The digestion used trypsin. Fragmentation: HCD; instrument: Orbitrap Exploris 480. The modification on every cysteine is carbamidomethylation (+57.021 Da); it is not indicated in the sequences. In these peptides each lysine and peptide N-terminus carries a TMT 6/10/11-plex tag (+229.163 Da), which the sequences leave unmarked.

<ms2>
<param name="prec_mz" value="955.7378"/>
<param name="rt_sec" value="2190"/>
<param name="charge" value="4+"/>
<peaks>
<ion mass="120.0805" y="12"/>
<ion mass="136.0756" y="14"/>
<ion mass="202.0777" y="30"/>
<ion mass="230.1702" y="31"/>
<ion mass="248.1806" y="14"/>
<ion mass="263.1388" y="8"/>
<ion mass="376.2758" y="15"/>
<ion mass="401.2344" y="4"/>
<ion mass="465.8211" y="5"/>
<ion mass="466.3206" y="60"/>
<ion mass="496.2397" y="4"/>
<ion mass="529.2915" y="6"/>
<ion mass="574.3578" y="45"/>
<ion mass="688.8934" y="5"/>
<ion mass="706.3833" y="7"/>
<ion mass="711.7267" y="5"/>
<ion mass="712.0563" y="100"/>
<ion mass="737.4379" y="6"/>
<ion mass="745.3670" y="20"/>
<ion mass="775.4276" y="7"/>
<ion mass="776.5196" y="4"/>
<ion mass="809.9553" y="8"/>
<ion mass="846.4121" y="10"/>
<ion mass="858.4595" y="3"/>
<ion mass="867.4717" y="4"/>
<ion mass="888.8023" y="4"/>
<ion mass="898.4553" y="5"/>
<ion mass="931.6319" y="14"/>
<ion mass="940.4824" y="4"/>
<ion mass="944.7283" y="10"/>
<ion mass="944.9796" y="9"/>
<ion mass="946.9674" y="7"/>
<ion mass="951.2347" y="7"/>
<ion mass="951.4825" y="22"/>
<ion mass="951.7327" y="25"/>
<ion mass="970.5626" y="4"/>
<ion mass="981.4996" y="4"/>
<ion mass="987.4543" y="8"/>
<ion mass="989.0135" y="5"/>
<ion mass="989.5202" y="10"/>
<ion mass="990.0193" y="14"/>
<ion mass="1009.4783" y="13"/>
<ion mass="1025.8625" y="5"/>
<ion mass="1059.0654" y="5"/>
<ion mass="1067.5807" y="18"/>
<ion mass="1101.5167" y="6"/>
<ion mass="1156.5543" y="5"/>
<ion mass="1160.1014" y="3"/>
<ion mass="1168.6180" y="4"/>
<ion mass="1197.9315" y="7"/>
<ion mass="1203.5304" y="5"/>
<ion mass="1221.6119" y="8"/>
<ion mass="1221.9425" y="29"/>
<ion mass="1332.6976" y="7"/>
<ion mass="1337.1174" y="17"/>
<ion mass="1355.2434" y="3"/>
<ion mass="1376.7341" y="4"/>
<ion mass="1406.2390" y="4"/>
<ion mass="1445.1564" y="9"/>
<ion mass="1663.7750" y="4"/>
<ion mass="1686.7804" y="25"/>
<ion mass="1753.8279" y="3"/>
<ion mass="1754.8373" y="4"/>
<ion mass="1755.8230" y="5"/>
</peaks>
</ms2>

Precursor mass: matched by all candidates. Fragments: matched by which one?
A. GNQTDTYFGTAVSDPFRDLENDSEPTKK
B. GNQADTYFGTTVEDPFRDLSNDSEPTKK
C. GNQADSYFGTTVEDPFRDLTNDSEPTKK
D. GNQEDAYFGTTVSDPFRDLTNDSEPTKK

The peptide is GNQTDTYFGTAVSDPFRDLENDSEPTKK (A). Totals of matched b and y ions: 24 for A, 10 for B, 9 for C and 9 for D.

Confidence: 0.99
Fragment ions:
m/z 120.0805: immonium F
m/z 136.0756: immonium Y
m/z 230.1702: whole tag
m/z 376.2758: y1
m/z 401.2344: b2
m/z 466.3206: y4²⁺
m/z 529.2915: b3
m/z 574.3578: y6²⁺
m/z 688.8934: y8²⁺
m/z 712.0563: y14³⁺
m/z 745.3670: b5
m/z 809.9553: y10²⁺
m/z 846.4121: b6
m/z 858.4595: y11-H2O²⁺
m/z 867.4717: y11²⁺
m/z 888.8023: y20³⁺
m/z 931.6319: y4
m/z 951.2347: precursor-H2O⁴⁺
m/z 951.4825: precursor-NH3⁴⁺
m/z 951.7327: precursor-NH3⁴⁺+i
m/z 1009.4783: b7
m/z 1025.8625: y23³⁺
m/z 1059.0654: y14-NH3²⁺
m/z 1067.5807: y14²⁺
m/z 1101.5167: b18²⁺
m/z 1156.5543: b8
m/z 1160.1014: y16-NH3²⁺
m/z 1168.6180: y16²⁺
m/z 1332.6976: y20²⁺
m/z 1337.1174: b22²⁺
m/z 1406.2390: y21²⁺
m/z 1445.1564: b24²⁺
m/z 1686.7804: b14